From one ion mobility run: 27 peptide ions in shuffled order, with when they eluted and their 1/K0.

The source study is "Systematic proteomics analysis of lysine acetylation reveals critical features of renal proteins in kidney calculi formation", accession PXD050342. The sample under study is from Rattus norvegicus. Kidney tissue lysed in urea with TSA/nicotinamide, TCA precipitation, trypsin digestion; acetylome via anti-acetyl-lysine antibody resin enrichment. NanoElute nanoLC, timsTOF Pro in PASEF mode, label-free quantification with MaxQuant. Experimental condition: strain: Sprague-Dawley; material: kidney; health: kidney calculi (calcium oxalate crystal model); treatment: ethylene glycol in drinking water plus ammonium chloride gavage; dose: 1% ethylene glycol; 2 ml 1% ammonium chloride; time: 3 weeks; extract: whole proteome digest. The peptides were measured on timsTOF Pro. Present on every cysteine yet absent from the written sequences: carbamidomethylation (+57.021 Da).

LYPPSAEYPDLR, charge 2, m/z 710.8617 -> 1/K0 1.026, RT 46.5 min
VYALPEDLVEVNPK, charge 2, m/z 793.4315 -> 1/K0 1.079, RT 66.5 min
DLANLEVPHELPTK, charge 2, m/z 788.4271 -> 1/K0 1.084, RT 53.0 min
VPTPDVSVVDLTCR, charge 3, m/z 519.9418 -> 1/K0 0.841, RT 56.9 min
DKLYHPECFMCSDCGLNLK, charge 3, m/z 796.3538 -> 1/K0 0.951, RT 51.5 min
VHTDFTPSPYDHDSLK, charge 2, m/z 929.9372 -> 1/K0 1.132, RT 27.8 min
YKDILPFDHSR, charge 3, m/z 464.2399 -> 1/K0 0.807, RT 35.5 min
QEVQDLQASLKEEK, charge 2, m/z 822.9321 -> 1/K0 1.138, RT 26.7 min
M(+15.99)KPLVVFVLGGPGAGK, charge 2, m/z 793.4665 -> 1/K0 1.063, RT 62.9 min
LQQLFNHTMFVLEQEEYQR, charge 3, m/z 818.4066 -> 1/K0 0.968, RT 71.5 min
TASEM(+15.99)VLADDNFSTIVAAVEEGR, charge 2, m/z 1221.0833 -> 1/K0 1.326, RT 80.2 min
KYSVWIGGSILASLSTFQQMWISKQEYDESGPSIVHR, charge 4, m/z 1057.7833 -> 1/K0 1.208, RT 82.6 min
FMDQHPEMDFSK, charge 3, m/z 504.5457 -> 1/K0 0.878, RT 35.6 min
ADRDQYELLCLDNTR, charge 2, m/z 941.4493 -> 1/K0 1.145, RT 47.2 min
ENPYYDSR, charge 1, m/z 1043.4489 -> 1/K0 1.373, RT 12.0 min
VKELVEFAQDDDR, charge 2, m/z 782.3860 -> 1/K0 1.063, RT 33.9 min
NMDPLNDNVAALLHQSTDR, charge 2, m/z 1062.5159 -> 1/K0 1.233, RT 68.1 min
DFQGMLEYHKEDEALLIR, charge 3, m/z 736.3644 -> 1/K0 0.975, RT 63.9 min
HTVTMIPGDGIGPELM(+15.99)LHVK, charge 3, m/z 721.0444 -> 1/K0 0.985, RT 59.7 min
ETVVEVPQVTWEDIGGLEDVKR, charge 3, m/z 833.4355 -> 1/K0 1.075, RT 77.6 min
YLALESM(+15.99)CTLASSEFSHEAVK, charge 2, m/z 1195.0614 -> 1/K0 1.346, RT 54.3 min
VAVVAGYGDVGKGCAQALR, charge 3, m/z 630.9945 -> 1/K0 0.963, RT 36.5 min
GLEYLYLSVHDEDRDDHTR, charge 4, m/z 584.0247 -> 1/K0 0.862, RT 45.7 min
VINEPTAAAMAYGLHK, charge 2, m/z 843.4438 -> 1/K0 1.179, RT 44.7 min
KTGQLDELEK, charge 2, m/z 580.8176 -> 1/K0 0.966, RT 13.8 min
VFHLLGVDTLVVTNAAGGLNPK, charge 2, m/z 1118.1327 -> 1/K0 1.281, RT 78.1 min
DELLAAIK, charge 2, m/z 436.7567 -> 1/K0 0.814, RT 51.7 min